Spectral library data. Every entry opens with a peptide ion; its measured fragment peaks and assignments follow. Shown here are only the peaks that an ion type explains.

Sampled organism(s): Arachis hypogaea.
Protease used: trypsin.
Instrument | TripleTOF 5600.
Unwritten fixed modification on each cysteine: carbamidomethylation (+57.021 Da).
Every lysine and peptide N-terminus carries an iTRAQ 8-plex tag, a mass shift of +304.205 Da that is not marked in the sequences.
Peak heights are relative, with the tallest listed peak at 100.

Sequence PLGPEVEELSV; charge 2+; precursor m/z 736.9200
(205.114,67) [y2]
(284.125,15) [internal-GPE]
(318.197,12) [y3]
(487.352,15) [a2]
(515.349,90) [b2]
(572.375,53) [b3]
(798.459,22) [b5]
(897.541,73) [b6]
(1026.575,22) [b7]
(1155.625,100) [b8]
(1268.704,23) [b9]
P(correct): 0.99